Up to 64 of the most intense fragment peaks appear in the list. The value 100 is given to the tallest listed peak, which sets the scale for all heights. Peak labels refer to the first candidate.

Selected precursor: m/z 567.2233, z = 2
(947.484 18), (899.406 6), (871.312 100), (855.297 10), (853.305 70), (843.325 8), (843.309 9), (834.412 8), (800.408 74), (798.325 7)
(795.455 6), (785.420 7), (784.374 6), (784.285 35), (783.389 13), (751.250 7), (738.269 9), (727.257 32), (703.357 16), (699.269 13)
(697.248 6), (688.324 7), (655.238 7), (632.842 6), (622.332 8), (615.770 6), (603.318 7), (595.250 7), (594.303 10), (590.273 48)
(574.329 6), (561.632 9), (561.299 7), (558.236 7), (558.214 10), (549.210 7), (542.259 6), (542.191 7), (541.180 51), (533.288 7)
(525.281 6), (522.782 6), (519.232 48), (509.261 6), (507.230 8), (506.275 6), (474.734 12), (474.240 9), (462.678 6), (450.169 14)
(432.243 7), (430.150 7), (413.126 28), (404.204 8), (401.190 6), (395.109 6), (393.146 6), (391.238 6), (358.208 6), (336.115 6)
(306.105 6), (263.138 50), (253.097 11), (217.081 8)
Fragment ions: y2 +PF = 263.138; b2 +DH = 253.097; b3 +C[Carbamidomethyl] = 413.126; b4 +Q = 541.180; b5 +W = 727.257; b6 +G = 784.285; b7 +S = 871.312; b3-H2O = 395.109; b7-H2O = 853.305; a5 = 699.269; precursor-H2O²⁺ = 558.214
Match: DHC[Carbamidomethyl]QWGSPF
Confidence: almost certain, 99%
Runners-up: -
PTMs: carbamidomethylation on C3 | Molecular formula: C50H64N14O15S | Precursor mass error: -6.7 ppm | Share of listed intensity explained: 42% | Cleavages seen: 6 of 8 | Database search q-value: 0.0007 | Protein's organism: Homo sapiens | Precursor neutral mass: 1132.432 Da | Order not fixed by the main ion series: D1-H2, P8-F9

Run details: In terms of species, the sample is from Homo sapiens. Recorded for this sample: material: esophagogastric junction tissue. The digest was prepared with trypsin. Acquired on autoflex.